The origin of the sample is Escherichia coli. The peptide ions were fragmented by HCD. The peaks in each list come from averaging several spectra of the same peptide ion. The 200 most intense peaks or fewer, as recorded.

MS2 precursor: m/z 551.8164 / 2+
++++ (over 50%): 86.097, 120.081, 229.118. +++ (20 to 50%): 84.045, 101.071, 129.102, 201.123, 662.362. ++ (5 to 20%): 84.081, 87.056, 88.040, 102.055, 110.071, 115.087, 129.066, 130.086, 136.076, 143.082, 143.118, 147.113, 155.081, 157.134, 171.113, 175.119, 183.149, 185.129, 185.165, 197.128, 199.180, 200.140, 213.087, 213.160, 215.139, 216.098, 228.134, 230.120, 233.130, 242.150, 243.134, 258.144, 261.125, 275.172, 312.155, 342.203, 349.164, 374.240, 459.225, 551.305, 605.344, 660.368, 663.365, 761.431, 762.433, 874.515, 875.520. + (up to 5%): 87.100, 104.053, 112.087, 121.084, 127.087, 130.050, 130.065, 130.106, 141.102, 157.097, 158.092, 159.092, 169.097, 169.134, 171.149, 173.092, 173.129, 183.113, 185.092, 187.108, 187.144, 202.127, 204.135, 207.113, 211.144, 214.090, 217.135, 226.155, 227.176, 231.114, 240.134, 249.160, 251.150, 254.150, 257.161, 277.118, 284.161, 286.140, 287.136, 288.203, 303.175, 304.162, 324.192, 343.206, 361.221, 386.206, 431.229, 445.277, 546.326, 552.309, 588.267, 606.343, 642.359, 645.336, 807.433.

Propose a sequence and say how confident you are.
VELVGPFSVR (0.99)

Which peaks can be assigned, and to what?
84.045 (imm(E-H2O)) | 86.097 (imm(L/I)) | 87.100 (imm(L/I) isotope) | 102.055 (imm(E)) | 112.087 (imm(R-NH3)) | 120.081 (imm(F)) | 121.084 (imm(F) isotope) | 127.087 (int(GP-CO)) | 129.102 (int(VG-CO)) | 155.081 (int(GP)) | 157.097 (int(VG)) | 158.092 (y1-NH3) | 169.097 (int(SV-H2O)) | 175.119 (y1) | 185.165 (int(LV-CO)) | 187.108 (int(SV)) | 201.123 (a2) | 202.127 (a2 isotope) | 213.160 (int(LV)) | 215.139 (int(EL-CO)) | 229.118 (b2) | 230.120 (b2 isotope) | 243.134 (int(EL)) | 254.150 (int(VGP)) | 257.161 (y2-NH3) | 303.175 (y5++) | 324.192 (b3-H2O) | 342.203 (b3) | 343.206 (y3-H2O) | 361.221 (y3) | 431.229 (int(PFSV)) | 605.344 (y5) | 606.343 (y5 isotope) | 645.336 (y6-NH3) | 662.362 (y6) | 663.365 (y6 isotope) | 761.431 (y7) | 762.433 (y7 isotope) | 874.515 (y8) | 875.520 (y8 isotope)

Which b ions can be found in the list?
b2 and b3.

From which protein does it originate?
Sensor histidine kinase CpxA (cpxA, P0AE82), residues 126 to 135.

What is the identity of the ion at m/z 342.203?
That peak, m/z 342.203, is b3: the first 3 residues (VEL), charge 1+.

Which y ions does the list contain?
y1, y3, y5, y6, y7 and y8.